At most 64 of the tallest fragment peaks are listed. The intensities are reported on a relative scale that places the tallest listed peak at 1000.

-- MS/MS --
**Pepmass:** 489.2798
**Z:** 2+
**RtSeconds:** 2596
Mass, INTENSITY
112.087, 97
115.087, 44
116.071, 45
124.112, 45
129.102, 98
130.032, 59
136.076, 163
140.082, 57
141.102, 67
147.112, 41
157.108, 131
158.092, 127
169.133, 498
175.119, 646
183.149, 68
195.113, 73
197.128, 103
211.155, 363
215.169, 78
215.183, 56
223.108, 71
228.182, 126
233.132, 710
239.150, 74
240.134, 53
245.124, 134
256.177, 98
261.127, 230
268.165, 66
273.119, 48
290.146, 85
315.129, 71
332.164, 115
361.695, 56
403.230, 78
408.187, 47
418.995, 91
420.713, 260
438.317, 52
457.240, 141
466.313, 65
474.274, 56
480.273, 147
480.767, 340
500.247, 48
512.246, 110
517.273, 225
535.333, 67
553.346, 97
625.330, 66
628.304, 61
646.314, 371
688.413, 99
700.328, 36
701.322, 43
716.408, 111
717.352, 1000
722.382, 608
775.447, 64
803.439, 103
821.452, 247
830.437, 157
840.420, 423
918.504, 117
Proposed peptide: RVPISYSR [0.99]
Chemical formula: C43H72N14O12
Calculated mass: 976.5454 Da
Precursor error: -0.4 ppm
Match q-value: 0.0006
Residues whose order the peaks leave open: none
Ion assignments: 112.087 immonium R-NH3, 136.076 immonium Y, 157.108 y1-H2O, 158.092 y1-NH3, 175.119 y1, 228.182 a2, 239.150 b2-NH3, 245.124 y2-NH3, 256.177 b2, 361.695 y6++, 408.187 y3-NH3, 438.317 a4, 466.313 b4, 480.273 precursor-H2O++, 480.767 precursor-NH3++, 512.246 y4, 535.333 b5-H2O, 553.346 b5, 625.330 y5, 688.413 a6, 716.408 b6, 722.382 y6, 775.447 a7, 803.439 b7, 821.452 y7

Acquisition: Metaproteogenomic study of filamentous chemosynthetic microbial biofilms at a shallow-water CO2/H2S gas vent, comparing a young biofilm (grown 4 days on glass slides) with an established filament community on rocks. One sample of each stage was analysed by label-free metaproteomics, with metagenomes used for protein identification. Conditions of this sample: organism: microbial mat metagenome (Epsilon- and Gammaproteobacteria); material: filamentous microbial biofilm; setting: shallow-water marine gas vent, about 3 m depth; extract: total protein, Laemmli buffer and urea, in-gel trypsin digest; method: label-free nanoLC-MS/MS, C18, Q Exactive HF, data-dependent acquisition. Enzyme: trypsin.